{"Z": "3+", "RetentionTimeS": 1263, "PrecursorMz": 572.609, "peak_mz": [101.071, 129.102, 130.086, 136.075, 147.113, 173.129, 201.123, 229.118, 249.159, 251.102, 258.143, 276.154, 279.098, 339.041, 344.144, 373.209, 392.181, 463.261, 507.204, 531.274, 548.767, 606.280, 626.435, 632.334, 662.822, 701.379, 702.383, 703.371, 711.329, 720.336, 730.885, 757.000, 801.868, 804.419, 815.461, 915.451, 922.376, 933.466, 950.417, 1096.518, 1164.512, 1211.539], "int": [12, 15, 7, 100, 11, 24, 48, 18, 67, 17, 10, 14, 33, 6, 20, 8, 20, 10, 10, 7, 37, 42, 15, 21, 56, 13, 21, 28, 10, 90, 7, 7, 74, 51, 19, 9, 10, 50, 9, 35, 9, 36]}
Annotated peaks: [(136.075, "Y immonium"), (720.336, "y12++"), (801.868, "y13++"), (249.159, "a2+"), (662.822, "y11++"), (804.419, "y7+"), (933.466, "y8+"), (201.123, "int(DI-CO)"), (606.280, "y10++"), (548.767, "y9++"), (1096.518, "y9+"), (279.098, "int(YD)"), (703.371, "y6+"), (632.334, "y5+"), (392.181, "b3+"), (344.144, "int(DID)"), (229.118, "int(DI)"), (251.102, "int(YD-CO)"), (129.102, "y1-H2O+"), (276.154, "y2+"), (147.113, "y1+"), (258.143, "y2-H2O+"), (711.329, "y12-H2O++"), (915.451, "y8-H2O+"), (130.086, "y1-NH3+")]
What it could be:
#1 IYDIDYETAAREEK (confident, 99%)
Mods: none | Formula: C75H114N18O28 | Theoretical neutral mass: 1714.8050 Da | Backbone bonds with an ion: 11 of 13 | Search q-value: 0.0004 | From protein: Adenylosuccinate lyase (CPZ25_008165, A0A4P9C7A2) | Position in protein: 61-74

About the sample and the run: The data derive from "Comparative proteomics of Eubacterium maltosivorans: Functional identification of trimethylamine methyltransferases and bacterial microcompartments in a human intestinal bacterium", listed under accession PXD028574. The biological material was derived from Eubacterium maltosivorans. Eubacterium maltosivorans, a human gut bacterium, was grown on different quaternary amines (carnitine, choline, betaine) and a further condition to identify proteins such as trimethylamine methyltransferases and bacterial microcompartment proteins involved in their degradation. Each condition was done in two biological replicates and analysed by shotgun proteomics. The sample: material: cells; medium: basal medium with 2.5 g/L peptone and 2.5 g/L yeast extract; time: late exponential phase. Proteins were digested with trypsin. Measured on Orbitrap Exploris 480 (HCD).